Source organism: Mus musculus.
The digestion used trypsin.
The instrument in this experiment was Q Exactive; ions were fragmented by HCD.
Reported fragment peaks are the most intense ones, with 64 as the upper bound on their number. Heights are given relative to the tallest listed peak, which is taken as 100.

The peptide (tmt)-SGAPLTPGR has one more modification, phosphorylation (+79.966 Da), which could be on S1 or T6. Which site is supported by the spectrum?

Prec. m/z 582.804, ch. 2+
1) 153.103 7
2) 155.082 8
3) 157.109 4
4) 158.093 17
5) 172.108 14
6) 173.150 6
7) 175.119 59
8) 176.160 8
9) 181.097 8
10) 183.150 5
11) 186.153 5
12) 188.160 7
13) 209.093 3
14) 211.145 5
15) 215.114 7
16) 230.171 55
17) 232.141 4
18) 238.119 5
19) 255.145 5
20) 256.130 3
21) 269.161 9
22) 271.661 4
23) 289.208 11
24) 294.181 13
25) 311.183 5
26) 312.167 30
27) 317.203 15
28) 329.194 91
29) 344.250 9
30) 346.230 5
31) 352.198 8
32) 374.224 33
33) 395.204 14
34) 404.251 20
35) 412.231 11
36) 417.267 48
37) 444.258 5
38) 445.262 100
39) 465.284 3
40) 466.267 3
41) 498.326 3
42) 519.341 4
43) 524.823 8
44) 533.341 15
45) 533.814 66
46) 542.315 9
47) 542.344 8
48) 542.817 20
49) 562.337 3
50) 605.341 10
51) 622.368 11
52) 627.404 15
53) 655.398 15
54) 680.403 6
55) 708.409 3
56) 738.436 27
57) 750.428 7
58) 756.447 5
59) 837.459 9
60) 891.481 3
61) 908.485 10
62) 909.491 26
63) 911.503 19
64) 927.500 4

b1 at 317.203, b2 at 374.224 and b3 at 445.262 will fit T6 but will not fit S1. The modification resides on T6; written in full, (tmt)-SGAPLT(ph)PGR.

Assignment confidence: confident, 99%
Fragment ions: {"155.082": "int PG", "157.109": "y1-H2O", "158.093": "y1-NH3", "175.119": "y1", "183.150": "int PL-CO", "211.145": "int PL", "215.114": "y2-NH3", "230.171": "intact tag", "232.141": "y2", "289.208": "a1", "311.183": "y3-H2O", "312.167": "y3-NH3", "317.203": "b1", "329.194": "y3", "346.230": "a2", "374.224": "b2", "412.231": "y4-H3PO4", "417.267": "a3", "445.262": "b3", "533.814": "p-H3PO4++", "542.315": "b4", "622.368": "y6-H3PO4", "627.404": "a5", "655.398": "b5", "738.436": "b6-H3PO4", "750.428": "y8-H3PO4"}